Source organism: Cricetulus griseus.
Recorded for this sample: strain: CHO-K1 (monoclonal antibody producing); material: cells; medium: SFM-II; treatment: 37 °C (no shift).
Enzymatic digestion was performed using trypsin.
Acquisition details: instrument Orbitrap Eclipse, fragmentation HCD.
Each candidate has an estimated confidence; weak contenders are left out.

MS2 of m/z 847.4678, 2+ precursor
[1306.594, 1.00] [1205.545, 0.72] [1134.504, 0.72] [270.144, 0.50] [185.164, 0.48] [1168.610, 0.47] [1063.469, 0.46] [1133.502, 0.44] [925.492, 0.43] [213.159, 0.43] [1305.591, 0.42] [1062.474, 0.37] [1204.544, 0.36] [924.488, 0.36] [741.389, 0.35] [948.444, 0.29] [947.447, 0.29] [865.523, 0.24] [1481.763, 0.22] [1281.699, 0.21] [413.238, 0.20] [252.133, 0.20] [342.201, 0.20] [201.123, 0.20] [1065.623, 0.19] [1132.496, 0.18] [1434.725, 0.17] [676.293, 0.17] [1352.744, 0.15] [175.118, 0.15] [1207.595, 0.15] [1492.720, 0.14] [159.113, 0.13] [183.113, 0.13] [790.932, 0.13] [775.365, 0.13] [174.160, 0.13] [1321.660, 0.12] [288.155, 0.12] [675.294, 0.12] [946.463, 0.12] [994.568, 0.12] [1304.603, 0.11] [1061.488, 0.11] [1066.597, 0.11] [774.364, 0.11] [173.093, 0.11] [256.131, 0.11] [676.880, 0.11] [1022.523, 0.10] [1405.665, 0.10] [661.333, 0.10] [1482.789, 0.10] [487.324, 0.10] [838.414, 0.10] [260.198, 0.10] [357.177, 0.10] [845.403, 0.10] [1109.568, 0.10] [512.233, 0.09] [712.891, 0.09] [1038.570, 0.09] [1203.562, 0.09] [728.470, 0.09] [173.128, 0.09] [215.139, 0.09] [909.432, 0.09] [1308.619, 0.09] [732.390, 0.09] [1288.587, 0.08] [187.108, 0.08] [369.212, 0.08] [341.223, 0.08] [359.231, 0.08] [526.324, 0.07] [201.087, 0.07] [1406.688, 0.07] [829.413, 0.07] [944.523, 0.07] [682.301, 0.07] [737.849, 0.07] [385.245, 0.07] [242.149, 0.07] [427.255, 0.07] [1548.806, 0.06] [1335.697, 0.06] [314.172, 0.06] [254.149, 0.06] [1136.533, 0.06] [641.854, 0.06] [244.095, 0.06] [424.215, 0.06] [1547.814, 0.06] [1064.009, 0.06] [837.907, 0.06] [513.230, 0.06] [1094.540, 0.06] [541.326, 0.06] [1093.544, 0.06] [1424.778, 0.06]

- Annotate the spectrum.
  a2 at 185.164, y10 at 1168.610, b2 at 213.159, y13 2+ at 741.389, b9-H2O at 948.444, y7 at 865.523, y13 at 1481.763, y11 at 1281.699, b4 at 413.238, b3 at 342.201, y9 at 1065.623, b13 at 1434.725, y12 at 1352.744, b11 at 1207.595, y14 2+ at 790.932, b12 at 1321.660, y8 at 994.568, y12 2+ at 676.880, b12 2+ at 661.333, y4 at 487.324, y2 at 260.198, y6 at 728.470, y13-H2O 2+ at 732.390, b5 at 526.324, b8 at 829.413, a4 at 385.245, b14 isotope at 1548.806, y12-NH3 at 1335.697, internal EAL at 314.172, b14 at 1547.814, b10 at 1094.540

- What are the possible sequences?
  LVEALCAEHQINLIK (99%)

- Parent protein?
  40S ribosomal protein S12 (Rps12, A0A061IHI0), residues 64 to 78; the same sequence is also encoded elsewhere (other genes: 1).

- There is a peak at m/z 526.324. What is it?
  m/z 526.324 is assigned as b5, that is, the first 5 residues (LVEAL), charge 1+.

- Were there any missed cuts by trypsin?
  Missed cleavages: none.